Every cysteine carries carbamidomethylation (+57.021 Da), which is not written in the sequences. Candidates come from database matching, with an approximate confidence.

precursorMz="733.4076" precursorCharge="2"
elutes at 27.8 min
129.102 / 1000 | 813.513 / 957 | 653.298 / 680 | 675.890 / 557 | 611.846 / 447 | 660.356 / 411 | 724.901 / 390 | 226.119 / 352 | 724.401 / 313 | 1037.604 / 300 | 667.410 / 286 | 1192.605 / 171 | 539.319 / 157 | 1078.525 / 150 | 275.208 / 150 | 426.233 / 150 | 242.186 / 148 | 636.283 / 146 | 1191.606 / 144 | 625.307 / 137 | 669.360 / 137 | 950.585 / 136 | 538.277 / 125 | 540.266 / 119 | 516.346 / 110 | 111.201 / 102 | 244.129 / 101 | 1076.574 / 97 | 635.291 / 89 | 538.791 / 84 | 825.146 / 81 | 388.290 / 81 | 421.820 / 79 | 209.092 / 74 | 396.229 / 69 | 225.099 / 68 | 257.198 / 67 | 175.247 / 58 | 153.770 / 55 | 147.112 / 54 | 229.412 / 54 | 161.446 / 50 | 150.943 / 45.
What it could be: {"DKGQSHPSLQLKK": "confident"}
PTMs: none
Calculated mass: 1464.8049 Da
Matched intensity: 85%
Bonds covered: 9 of 12
Source protein: Interleukin-37 (IL37, Q9NZH6)
Species: Homo sapiens
Neutral mass: 1464.801 Da
Peak assignments:
129.102	y1-H2O
147.112	y1
225.099	internal SH
226.119	b2-H2O
242.186	internal LK
244.129	b2
257.198	y2-H2O
275.208	y2
388.290	y3
426.233	internal PSLQ
516.346	y4
539.319	internal PSLQL
611.846	y11(2+)
625.307	a6
635.291	b6-H2O
653.298	b6
660.356	b12(2+)
667.410	internal PSLQLK
675.890	y12(2+)
724.401	parent-H2O(2+)
724.901	parent-NH3(2+)
813.513	y7
950.585	y8
1037.604	y9
1078.525	b10
1191.606	b11
1192.605	b11 isotope

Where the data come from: Sample source (organism): Homo sapiens. The enzyme used for digestion was trypsin. The peptide ions were fragmented by HCD.